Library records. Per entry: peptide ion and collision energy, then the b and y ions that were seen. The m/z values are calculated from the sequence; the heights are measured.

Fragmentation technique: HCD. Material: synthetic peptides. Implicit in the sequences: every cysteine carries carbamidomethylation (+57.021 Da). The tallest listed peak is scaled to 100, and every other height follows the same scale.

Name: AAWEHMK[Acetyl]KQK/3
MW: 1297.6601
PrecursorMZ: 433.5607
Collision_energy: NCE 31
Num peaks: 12
143.081 47 b2
147.113 33 y1
275.171 6 y2
403.266 24 y3
421.239 73 y6++
485.761 46 y7++
573.372 29 y4
578.800 100 y8++
614.319 50 y9++
704.412 36 y5
841.471 39 y6
970.514 19 y7

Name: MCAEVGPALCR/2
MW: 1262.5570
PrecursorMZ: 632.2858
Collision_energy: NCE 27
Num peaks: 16
175.119 2 y1
292.078 44 b2
335.150 5 y2
363.116 18 b3
448.234 4 y3
492.158 25 b4
566.766 8 y10++
591.227 8 b5
616.324 31 y5
648.248 4 b6
673.345 100 y6
772.413 44 y7
901.456 30 y8
929.422 2 b9
972.493 66 y9
1132.524 6 y10

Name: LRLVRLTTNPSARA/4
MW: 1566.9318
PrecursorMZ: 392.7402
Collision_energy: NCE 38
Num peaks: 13
246.156 18 y2
251.143 38 y5++
270.192 20 b2
317.193 37 y3
319.727 59 b5++
376.269 29 b6++
404.225 100 y4
426.793 24 b7++
477.316 17 b8++
501.278 81 y5
534.338 29 b9++
638.446 6 b5
751.530 3 b6

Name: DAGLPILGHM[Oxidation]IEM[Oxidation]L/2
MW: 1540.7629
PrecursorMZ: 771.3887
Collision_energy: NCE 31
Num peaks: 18
187.071 19 b2
244.093 100 b3
279.137 15 y2
357.177 15 b4
408.180 4 y3
567.314 3 b6
593.304 16 y10++
668.299 1 y5
680.398 1 b7
805.358 2 y6
862.380 10 y7
874.478 3 b9
975.464 9 y8
1021.514 3 b10
1088.548 3 y9
1134.598 3 b11
1185.601 48 y10
1263.640 5 b12

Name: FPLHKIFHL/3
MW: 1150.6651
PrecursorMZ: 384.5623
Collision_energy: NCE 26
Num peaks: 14
132.102 4 y1
245.128 2 b2
269.161 12 y2
329.208 3 y5++
397.737 44 y6++
416.229 9 y3
454.279 24 y7++
502.806 100 y8++
510.793 5 b8++
529.313 10 y4
657.408 16 y5
736.450 3 b6
794.467 18 y6
907.551 3 y7

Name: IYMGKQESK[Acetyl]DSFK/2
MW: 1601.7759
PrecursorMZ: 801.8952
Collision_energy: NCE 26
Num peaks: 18
147.113 5 y1
277.155 41 b2
294.181 5 y2
381.213 23 y3
496.240 5 y4
569.791 7 y9++
593.312 6 b5
598.301 26 y10++
663.822 100 y11++
721.370 8 b6
745.353 51 y12++
753.378 8 y6
882.420 19 y7
1010.479 45 y8
1138.574 8 y9
1195.595 34 y10
1222.577 16 b10
1326.636 31 y11

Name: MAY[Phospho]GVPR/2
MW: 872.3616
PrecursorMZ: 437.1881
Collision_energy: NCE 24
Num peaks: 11
175.119 5 y1
203.085 31 b2
272.172 38 y2
371.240 3 y3
371.668 61 y6++
428.262 26 y4
446.115 12 b3
503.136 8 b4
602.204 7 b5
671.291 100 y5
742.328 92 y6

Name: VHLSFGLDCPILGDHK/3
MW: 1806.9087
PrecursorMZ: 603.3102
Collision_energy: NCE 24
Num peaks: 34
147.113 5 y1
237.135 65 b2
284.172 24 y2
285.156 3 y5++
350.219 32 b3
377.716 6 b7++
390.224 62 y7++
399.199 3 y3
435.229 25 b8++
437.251 8 b4
456.220 40 y4
470.239 41 y8++
515.245 13 b9++
527.753 12 y9++
563.771 8 b10++
569.304 58 y5
584.319 7 b5
612.806 10 y11++
620.313 6 b11++
641.341 27 b6
676.855 2 b12++
682.388 16 y6
686.340 14 y12++
729.856 26 y13++
754.425 26 b7
779.441 100 y7
786.398 56 y14++
854.927 1 y15++
869.452 47 b8
939.472 14 y8
1029.482 30 b9
1054.499 10 y9
1224.604 2 y11
1239.619 3 b11